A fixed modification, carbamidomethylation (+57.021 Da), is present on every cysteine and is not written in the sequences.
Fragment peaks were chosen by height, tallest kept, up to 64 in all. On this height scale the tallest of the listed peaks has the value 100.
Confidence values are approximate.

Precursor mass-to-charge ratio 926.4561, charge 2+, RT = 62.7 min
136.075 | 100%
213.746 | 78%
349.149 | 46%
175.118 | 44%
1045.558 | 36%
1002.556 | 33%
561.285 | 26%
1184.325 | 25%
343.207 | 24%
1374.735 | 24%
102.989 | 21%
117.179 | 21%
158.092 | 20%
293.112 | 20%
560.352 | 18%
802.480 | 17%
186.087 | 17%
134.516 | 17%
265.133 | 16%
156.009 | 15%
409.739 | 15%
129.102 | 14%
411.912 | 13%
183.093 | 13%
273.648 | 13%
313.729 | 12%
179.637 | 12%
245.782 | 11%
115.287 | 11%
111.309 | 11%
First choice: NAYEESLDQLETLK[+43.0058]R
ID confidence: medium, 80%
Runners-up: -
Peak labels: 175.118 = y1, 560.352 = y4, 802.480 = y6, 1045.558 = y8, 1374.735 = y11, 186.087 = b2, 349.149 = b3, 158.092 = a2, 293.112 = int. YE, 136.075 = immonium Y

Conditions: Sample species: Mus musculus. Sample details: genotype: PABPN1 knockdown (shRNA); extract: acetyl-lysine peptide enrichment. Enzyme: trypsin. The instrument in this experiment was Q Exactive.